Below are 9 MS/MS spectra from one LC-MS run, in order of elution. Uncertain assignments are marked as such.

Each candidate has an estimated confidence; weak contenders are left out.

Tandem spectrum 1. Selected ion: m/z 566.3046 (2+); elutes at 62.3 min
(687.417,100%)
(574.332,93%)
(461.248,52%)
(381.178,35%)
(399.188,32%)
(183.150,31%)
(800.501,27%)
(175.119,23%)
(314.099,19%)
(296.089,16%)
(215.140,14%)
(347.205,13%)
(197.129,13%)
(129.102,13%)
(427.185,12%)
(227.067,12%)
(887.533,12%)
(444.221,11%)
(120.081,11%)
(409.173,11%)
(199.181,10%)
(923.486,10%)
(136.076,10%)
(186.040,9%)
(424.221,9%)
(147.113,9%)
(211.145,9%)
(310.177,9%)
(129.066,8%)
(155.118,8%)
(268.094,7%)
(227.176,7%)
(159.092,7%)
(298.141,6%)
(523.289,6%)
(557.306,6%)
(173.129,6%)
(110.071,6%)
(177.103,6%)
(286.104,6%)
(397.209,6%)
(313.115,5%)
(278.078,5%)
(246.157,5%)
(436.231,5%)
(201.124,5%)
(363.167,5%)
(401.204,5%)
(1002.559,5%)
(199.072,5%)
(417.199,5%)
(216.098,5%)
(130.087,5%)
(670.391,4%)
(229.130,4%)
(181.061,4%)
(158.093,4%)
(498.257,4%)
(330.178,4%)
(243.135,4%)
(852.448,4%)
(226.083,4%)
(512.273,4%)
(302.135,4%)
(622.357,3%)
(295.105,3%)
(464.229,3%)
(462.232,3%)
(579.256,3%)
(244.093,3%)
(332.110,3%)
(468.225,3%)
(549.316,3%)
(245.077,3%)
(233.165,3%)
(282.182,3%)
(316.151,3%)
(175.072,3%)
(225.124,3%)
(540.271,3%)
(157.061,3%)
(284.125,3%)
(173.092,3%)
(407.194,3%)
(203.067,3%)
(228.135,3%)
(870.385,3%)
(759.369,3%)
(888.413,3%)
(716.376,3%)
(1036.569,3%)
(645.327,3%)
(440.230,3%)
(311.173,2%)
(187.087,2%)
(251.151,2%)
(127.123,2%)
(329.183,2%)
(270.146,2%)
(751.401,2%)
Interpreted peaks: [(687.417, "y6+"), (574.332, "y5+"), (461.248, "y4+"), (800.501, "y7+"), (175.119, "y1+"), (314.099, "b3-H2O+"), (347.205, "y3+"), (427.185, "b4-H2O+"), (227.067, "b2-H2O+"), (887.533, "y8+"), (444.221, "y4-NH3+"), (199.181, "IL-CO internal"), (227.176, "IL internal"), (298.141, "N(+0.98)SI-H2O internal"), (557.306, "p-H2O++"), (173.129, "SI-CO internal"), (246.157, "y2+"), (201.124, "SI internal"), (1002.559, "y9+"), (216.098, "NT internal"), (670.391, "y6-NH3+"), (229.130, "y2-NH3+"), (158.093, "y1-NH3+"), (330.178, "y3-NH3+"), (332.110, "b3+"), (245.077, "b2+"), (316.151, "N(+0.98)SI internal"), (175.072, "N(+0.98)S-CO internal"), (540.271, "b5-H2O+"), (173.092, "TA internal"), (203.067, "N(+0.98)S internal"), (228.135, "IN internal"), (311.173, "INT-H2O internal"), (329.183, "INT internal")]
Candidate sequences:
1. EN(+0.98)SILINTAR, probability 0.99
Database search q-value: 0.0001
From protein: 4-phosphoerythronate dehydrogenase (pdxB, D5RE86)

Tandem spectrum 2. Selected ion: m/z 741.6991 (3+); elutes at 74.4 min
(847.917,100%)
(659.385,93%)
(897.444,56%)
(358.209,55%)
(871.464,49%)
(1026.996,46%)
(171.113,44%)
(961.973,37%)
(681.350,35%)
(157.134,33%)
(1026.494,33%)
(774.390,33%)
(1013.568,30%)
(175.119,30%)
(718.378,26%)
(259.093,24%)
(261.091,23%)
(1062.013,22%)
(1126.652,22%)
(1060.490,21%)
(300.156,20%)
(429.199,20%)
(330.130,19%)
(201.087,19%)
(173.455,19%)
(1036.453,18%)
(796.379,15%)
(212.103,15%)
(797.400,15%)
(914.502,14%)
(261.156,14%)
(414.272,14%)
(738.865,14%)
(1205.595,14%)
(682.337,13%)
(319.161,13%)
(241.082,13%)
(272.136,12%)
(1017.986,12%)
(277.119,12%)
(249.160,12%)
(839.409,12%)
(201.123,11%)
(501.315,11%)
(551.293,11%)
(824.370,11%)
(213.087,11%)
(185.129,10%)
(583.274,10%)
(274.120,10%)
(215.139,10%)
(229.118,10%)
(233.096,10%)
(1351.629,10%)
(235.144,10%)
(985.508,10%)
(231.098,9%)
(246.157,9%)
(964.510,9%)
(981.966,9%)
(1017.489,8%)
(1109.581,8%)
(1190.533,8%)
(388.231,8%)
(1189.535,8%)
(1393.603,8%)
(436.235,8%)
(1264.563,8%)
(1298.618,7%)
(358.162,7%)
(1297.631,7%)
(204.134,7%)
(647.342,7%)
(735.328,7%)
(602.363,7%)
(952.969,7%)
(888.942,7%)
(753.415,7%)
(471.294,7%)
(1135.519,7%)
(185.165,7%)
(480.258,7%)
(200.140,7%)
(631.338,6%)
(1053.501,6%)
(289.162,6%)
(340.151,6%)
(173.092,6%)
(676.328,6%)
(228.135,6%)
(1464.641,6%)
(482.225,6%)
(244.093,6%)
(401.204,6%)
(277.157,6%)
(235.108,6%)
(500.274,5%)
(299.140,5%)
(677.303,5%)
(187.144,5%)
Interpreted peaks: [(847.917, "y15++"), (659.385, "y6+"), (897.444, "y16++"), (871.464, "y8+"), (1026.996, "y18++ isotope"), (171.113, "b2+"), (961.973, "y17++"), (681.350, "y12++"), (1026.494, "y18++"), (774.390, "y14++"), (175.119, "y1+"), (259.093, "EE internal"), (1062.013, "y19++"), (300.156, "b3+"), (429.199, "b4+"), (330.130, "AEE internal"), (201.087, "AE internal"), (212.103, "NP internal"), (738.865, "y13++"), (1205.595, "y11+"), (241.082, "EE-H2O internal"), (272.136, "y2-NH3+"), (1017.986, "y18-NH3++"), (839.409, "y15-NH3++"), (201.123, "EV-CO internal"), (501.315, "y4+"), (213.087, "PD internal"), (215.139, "TL internal"), (229.118, "EV internal"), (1351.629, "b12+"), (985.508, "y9+"), (231.098, "EE-CO internal"), (388.231, "y3+"), (436.235, "y8++"), (358.162, "EEV internal"), (602.363, "y5+"), (952.969, "y17-H2O++"), (888.942, "y16-NH3++"), (1053.501, "y19-NH3++"), (289.162, "y2+"), (340.151, "EEV-H2O internal"), (173.092, "AE-CO internal"), (401.204, "a4+"), (187.144, "TL-CO internal")]
Candidate sequences:
1. VAEEVFADRGYNPDGTLVNR via the M+1 peak, probability 0.99
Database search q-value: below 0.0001
From protein: 5-oxoprolinase subunit A (pxpA, Q8RG75)

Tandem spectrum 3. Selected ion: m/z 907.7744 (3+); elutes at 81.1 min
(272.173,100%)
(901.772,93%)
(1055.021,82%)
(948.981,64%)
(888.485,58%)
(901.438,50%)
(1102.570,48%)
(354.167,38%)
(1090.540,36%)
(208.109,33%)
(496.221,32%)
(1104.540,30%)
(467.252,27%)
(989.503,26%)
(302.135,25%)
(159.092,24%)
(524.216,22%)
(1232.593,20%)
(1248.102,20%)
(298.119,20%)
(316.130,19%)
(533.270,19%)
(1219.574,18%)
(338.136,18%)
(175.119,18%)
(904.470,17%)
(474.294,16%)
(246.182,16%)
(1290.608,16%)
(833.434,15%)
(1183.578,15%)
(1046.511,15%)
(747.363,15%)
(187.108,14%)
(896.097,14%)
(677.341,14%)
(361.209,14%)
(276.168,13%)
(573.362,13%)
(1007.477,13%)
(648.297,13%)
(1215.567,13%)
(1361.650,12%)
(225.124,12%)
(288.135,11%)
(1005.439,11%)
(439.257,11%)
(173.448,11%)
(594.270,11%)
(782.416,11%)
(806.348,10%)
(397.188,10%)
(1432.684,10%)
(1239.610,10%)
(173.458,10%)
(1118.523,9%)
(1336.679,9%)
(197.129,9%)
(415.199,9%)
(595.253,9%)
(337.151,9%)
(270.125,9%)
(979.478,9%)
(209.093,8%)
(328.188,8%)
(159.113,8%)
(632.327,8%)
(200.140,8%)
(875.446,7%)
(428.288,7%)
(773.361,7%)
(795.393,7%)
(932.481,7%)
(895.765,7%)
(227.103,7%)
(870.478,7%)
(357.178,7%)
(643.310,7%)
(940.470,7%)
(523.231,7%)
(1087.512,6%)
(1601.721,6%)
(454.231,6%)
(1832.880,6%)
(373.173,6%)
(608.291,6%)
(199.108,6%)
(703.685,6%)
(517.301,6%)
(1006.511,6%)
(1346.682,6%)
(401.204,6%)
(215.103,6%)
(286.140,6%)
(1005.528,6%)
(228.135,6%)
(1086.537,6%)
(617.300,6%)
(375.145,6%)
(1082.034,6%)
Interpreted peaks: [(901.772, "p-NH3+++"), (1055.021, "y20++"), (948.981, "y18++"), (901.438, "p-H2O+++"), (1102.570, "y11+"), (1090.540, "y21++"), (208.109, "b2-H2O+"), (159.092, "Imm-W"), (524.216, "b4-NH3+"), (1248.102, "y23++"), (298.119, "EW-H2O internal"), (316.130, "EW internal"), (338.136, "b3-NH3+"), (175.119, "y1+"), (904.470, "y9+"), (833.434, "y8+"), (1183.578, "y22++"), (1046.511, "y20-NH3++"), (677.341, "y6+"), (648.297, "b11-H2O++"), (288.135, "EW-CO internal"), (594.270, "b5-H2O+"), (782.416, "y15++"), (806.348, "b7-H2O+"), (1336.679, "y13+"), (595.253, "b5-NH3+"), (337.151, "b3-H2O+"), (209.093, "b2-NH3+"), (875.446, "y17++"), (227.103, "PE internal"), (940.470, "y18-NH3++"), (523.231, "b4-H2O+"), (1601.721, "b14-NH3+"), (199.108, "PT internal"), (228.135, "AGV internal"), (375.145, "y3-NH3+"), (1082.034, "y21-NH3++")]
Candidate sequences:
1. QPEWAPDFGERAPHPTAGVTAIGC(+57.02)R via the M+1 peak, probability 0.99
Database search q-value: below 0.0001
From protein: glutamate formimidoyltransferase (ftcD, D5RBK0)

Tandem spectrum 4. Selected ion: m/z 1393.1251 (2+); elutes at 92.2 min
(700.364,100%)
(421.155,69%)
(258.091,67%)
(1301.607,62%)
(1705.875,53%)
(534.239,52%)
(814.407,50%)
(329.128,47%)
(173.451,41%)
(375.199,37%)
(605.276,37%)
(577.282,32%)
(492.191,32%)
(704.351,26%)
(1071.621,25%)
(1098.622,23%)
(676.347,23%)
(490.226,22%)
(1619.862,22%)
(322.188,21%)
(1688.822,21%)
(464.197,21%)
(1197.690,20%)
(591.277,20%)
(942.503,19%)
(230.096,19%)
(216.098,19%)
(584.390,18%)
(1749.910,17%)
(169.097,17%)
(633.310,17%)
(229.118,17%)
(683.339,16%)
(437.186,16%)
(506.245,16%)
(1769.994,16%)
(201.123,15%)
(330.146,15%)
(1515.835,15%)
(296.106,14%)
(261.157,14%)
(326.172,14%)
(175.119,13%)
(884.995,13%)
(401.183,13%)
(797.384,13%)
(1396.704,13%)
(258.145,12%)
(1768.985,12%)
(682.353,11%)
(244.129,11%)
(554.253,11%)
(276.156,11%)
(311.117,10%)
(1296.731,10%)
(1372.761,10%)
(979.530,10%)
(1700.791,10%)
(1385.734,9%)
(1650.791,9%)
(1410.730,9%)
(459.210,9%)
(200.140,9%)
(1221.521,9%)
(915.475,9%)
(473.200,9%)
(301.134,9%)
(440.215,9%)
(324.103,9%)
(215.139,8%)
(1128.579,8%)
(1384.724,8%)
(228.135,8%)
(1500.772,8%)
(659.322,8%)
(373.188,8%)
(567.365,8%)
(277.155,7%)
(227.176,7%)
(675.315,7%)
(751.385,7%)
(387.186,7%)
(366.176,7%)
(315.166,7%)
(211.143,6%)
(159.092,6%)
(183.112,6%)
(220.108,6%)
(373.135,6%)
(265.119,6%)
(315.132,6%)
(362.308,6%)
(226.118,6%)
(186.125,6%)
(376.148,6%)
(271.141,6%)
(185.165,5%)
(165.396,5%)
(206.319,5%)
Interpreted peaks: [(700.364, "y6+"), (421.155, "PC(+57.02)Y internal"), (534.239, "PC(+57.02)YL internal"), (814.407, "y7+"), (329.128, "b3+"), (375.199, "y3+"), (605.276, "b5+"), (577.282, "a5+"), (492.191, "b4+"), (704.351, "b6+"), (676.347, "a6+"), (490.226, "y4+"), (464.197, "a4+"), (942.503, "y8+"), (169.097, "b2+"), (633.310, "PC(+57.02)YLV internal"), (683.339, "y6-NH3+"), (437.186, "C(+57.02)YL internal"), (261.157, "y2+"), (326.172, "PLD internal"), (797.384, "y7-NH3+"), (682.353, "y6-H2O+"), (244.129, "y2-NH3+"), (311.117, "b3-H2O+"), (1700.791, "y14+"), (473.200, "y4-NH3+"), (301.134, "a3+"), (440.215, "NPLD internal"), (1128.579, "y9+"), (373.188, "LVC(+57.02) internal"), (159.092, "Imm-W"), (373.135, "NEE internal")]
Candidate sequences:
1. APC(+57.02)YLVC(+57.02)GYNEEEAWKNPLDNNK via the M+1 peak, probability 0.99
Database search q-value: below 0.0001
From protein: Nitroreductase family protein (HMPREF0397_0434, D5RB49)

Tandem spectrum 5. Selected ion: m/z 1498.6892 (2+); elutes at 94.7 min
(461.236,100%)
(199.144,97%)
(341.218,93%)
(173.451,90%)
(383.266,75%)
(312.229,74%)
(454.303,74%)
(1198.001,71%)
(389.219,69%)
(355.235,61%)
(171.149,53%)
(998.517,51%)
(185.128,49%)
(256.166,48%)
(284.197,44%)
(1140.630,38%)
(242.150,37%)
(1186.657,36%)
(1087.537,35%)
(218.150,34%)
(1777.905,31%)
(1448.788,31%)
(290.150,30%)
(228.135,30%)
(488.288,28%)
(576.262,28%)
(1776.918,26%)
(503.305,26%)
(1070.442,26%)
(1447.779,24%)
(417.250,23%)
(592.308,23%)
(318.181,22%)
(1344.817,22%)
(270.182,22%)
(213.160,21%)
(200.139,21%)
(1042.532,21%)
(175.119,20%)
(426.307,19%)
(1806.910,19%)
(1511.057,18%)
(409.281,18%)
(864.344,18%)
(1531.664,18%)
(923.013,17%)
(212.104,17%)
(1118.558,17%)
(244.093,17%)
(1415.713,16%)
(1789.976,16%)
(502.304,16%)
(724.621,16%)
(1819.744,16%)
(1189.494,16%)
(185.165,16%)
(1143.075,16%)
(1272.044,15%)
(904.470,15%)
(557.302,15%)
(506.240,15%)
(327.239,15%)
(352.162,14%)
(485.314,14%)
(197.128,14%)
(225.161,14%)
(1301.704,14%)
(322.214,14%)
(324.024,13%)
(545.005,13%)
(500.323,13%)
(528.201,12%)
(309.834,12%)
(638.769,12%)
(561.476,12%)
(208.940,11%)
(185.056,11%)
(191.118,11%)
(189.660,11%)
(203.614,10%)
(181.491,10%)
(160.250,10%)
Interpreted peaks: [(461.236, "y5+"), (199.144, "b2+"), (383.266, "b4+"), (312.229, "b3+"), (454.303, "b5+"), (355.235, "VIAA internal"), (171.149, "a2+"), (256.166, "IAA internal"), (284.197, "VIA internal"), (218.150, "y2+"), (290.150, "AAF internal"), (576.262, "y6+"), (200.139, "y2-H2O+"), (426.307, "a5+"), (244.093, "GGE internal")]
Candidate sequences:
1. VVIAAFPGTNSEYDMYNRFNEN(+0.98)GGEAK via the M+2 peak, probability 0.85
From protein: Phosphoribosylformylglycinamidine synthase (purL, D5RA32)

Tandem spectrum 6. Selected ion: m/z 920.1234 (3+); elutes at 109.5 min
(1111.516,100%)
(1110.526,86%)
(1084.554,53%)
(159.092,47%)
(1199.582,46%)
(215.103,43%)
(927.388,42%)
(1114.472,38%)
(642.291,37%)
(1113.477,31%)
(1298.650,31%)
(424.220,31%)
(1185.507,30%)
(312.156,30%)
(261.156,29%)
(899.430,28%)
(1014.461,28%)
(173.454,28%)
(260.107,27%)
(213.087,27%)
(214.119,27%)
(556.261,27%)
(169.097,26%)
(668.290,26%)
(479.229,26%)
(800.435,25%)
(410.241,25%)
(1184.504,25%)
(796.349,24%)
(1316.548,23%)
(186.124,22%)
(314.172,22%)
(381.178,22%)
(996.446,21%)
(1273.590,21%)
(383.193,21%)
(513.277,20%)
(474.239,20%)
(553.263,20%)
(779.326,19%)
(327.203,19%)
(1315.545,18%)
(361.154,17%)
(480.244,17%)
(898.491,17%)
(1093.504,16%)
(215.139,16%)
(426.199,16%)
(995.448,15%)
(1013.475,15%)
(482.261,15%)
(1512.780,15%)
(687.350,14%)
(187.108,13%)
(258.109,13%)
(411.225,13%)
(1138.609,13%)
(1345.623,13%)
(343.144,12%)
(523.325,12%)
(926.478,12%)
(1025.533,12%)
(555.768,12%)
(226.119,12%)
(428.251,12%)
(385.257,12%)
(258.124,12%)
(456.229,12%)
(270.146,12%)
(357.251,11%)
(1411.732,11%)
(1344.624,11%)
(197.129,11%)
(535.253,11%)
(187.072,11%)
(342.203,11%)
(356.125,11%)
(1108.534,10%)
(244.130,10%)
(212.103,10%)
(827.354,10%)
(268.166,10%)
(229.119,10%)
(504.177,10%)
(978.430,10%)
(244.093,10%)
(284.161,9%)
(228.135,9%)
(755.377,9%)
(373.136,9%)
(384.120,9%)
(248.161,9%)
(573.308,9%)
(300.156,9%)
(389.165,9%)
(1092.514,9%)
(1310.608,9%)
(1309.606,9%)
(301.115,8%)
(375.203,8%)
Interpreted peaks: [(1110.526, "y10+"), (642.291, "y5+"), (899.430, "y8+"), (260.107, "b2+"), (479.229, "y4+"), (800.435, "b7+"), (314.172, "EIA internal"), (996.446, "y9-NH3+"), (1273.590, "y11+"), (474.239, "b4+"), (327.203, "IVN internal"), (361.154, "b3+"), (1093.504, "y10-NH3+"), (1013.475, "y9+"), (687.350, "b6+"), (258.109, "AGE internal"), (1345.623, "y12+ isotope"), (343.144, "b3-H2O+"), (926.478, "b9-H2O+"), (555.768, "y10++"), (226.119, "GSV-H2O internal"), (428.251, "TIVN internal"), (456.229, "b4-H2O+"), (1344.624, "y12+"), (244.130, "GSV internal"), (228.135, "VAG internal"), (755.377, "y6+"), (248.161, "y2+"), (573.308, "b5+"), (300.156, "GEI internal"), (1092.514, "y10-H2O+")]
Candidate sequences:
1. VC(+57.02)TIVNIGSVAGEIAYPNGSIYC(+57.02)ATK via the M+1 peak, probability 0.80

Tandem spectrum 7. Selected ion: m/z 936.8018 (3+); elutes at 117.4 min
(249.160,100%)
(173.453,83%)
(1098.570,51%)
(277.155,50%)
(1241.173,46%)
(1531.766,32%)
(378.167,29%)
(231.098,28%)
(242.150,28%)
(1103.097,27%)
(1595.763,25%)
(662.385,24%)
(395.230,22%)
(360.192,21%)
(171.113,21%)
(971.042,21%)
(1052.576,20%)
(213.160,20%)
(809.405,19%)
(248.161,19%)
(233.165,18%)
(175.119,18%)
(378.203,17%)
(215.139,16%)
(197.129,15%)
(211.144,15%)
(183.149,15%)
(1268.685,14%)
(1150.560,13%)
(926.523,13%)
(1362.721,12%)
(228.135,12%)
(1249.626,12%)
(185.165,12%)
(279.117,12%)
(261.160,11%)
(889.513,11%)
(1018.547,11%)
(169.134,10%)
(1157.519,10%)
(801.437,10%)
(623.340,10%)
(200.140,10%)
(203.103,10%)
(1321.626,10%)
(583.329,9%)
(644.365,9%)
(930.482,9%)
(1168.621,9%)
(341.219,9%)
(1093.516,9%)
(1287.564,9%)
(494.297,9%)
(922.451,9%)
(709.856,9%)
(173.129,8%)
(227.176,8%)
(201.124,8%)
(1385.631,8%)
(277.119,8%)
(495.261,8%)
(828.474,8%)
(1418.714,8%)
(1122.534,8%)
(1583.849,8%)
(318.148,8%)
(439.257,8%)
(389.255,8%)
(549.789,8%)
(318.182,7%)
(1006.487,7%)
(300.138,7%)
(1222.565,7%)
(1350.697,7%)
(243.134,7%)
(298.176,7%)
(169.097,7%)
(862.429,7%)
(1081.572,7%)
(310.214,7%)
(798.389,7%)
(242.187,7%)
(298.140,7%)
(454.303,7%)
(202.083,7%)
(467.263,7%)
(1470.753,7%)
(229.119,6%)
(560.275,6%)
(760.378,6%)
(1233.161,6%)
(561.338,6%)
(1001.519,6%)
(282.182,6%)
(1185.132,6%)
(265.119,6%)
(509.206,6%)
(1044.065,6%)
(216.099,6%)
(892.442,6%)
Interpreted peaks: [(249.160, "a2+"), (277.155, "b2+"), (1531.766, "y14-CH4SO+"), (378.167, "TEF internal"), (1595.763, "y14+"), (395.230, "y3+"), (360.192, "b3-H2O+"), (809.405, "y7+"), (248.161, "y2+"), (378.203, "b3+"), (1157.519, "y10+"), (623.340, "y5+"), (1321.626, "y12-CH4SO+"), (1093.516, "y10-CH4SO+"), (494.297, "y4+"), (1385.631, "y12+"), (318.148, "MVS internal"), (439.257, "PLVE internal"), (1006.487, "y9-CH4SO+"), (300.138, "MVS-H2O internal"), (1222.565, "y11-CH4SO+"), (862.429, "y15++"), (310.214, "PLV internal"), (798.389, "y14++"), (509.206, "TEFM internal"), (892.442, "y8-CH4SO+")]
Candidate sequences:
1. YLTEFMVSLKPLVESNM(+15.99)GEEVFTK via the M+1 peak, probability 0.90
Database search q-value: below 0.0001
From protein: DUF5105 domain-containing protein (HMPREF0397_0337, D5RAV2)

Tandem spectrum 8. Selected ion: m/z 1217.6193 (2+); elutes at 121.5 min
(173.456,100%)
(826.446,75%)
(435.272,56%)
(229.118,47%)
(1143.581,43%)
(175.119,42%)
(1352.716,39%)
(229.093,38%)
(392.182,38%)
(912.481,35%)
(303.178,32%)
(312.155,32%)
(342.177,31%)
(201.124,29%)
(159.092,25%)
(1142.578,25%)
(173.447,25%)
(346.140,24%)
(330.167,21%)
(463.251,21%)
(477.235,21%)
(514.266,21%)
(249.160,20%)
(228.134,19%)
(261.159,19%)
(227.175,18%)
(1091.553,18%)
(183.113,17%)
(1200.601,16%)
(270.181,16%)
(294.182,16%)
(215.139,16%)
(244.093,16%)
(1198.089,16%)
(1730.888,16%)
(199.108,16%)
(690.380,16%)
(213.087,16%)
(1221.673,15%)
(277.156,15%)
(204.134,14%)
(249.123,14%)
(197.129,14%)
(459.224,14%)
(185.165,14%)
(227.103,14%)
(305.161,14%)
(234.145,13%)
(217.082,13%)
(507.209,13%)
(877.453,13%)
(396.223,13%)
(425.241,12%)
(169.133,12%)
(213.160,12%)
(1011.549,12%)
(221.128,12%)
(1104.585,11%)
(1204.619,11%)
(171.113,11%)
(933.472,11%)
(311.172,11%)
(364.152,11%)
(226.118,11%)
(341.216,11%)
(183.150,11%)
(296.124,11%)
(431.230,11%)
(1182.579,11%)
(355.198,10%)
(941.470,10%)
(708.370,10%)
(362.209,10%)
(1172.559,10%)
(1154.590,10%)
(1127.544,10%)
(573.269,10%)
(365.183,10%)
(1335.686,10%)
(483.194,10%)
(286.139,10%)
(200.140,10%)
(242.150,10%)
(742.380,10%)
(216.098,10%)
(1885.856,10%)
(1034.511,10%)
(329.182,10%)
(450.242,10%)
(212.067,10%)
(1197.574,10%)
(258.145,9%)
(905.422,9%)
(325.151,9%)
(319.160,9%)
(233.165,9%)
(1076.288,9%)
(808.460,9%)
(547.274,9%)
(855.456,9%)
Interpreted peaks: [(229.118, "b2+"), (312.155, "b3-H2O+"), (201.124, "a2+"), (159.092, "Imm-W"), (330.167, "b3+"), (463.251, "y4+"), (477.235, "b4+"), (1091.553, "y10+"), (690.380, "y6+"), (459.224, "b4-H2O+"), (234.145, "y2+"), (933.472, "y8+")]
Candidate sequences:
1. IDTFLNPELDALGTGWNITQSK via the M+1 peak, probability 0.90
2. IDTFLN(+0.98)PELDALGTGWNITQSK, probability 0.05
Either deamidation, or the instrument picked a heavier isotope.
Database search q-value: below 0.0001
From protein: Peptidoglycan glycosyltransferase RodA (mrdB, D5RAC7)

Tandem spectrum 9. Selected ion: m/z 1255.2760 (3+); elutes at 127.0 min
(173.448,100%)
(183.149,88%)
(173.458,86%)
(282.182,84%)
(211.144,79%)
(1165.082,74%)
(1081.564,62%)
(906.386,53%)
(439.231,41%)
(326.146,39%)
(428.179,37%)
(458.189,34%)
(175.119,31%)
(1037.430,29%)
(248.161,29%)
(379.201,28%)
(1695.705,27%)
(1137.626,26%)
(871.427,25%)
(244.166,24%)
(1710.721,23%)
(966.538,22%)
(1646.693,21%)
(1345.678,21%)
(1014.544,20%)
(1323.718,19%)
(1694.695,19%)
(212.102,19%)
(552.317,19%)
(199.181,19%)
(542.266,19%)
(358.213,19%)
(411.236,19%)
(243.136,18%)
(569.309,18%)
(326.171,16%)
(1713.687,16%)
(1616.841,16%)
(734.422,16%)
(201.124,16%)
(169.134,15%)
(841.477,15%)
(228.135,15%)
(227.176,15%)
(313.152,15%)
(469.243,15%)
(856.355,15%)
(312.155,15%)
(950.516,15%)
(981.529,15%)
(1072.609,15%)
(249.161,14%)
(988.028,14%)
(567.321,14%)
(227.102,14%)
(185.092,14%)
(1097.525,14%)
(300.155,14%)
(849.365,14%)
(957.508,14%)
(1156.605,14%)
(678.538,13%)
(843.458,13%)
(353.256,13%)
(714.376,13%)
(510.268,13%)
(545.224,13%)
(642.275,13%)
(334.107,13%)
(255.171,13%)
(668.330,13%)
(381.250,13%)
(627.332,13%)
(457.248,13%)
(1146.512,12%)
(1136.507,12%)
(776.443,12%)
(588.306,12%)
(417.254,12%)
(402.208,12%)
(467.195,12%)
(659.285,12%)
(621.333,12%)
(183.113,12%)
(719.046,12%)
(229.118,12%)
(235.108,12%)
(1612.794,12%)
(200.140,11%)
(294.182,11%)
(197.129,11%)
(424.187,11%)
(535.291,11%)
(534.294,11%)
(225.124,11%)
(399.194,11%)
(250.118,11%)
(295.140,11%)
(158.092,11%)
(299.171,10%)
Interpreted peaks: [(906.386, "y7+"), (1037.430, "y8+"), (248.161, "y2+"), (379.201, "y3+"), (1710.721, "y14+"), (1014.544, "b9+"), (199.181, "a2+"), (542.266, "y4+"), (358.213, "b3+"), (227.176, "b2+"), (849.365, "y6+"), (642.275, "y10++"), (1136.507, "y9+")]
Candidate sequences:
1. LLMFAPNNIISPSSGEPIAVPSQDM(+15.99)VMGC(+57.02)FYMTK via the M+2 peak, probability 0.85
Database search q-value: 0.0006
From protein: DNA-directed RNA polymerase subunit beta' (rpoC, Q8RHI7)

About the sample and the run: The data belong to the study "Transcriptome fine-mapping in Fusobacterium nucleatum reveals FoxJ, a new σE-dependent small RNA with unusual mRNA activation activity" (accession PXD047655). The sample originates from Fusobacterium nucleatum subsp. nucleatum ATCC 23726. Sample conditions: strain: ATCC 23726; material: cells; genome: NZ_CP028109.1. The digesting enzyme was trypsin. The instrument was Orbitrap Fusion, and the fragmentation method was HCD.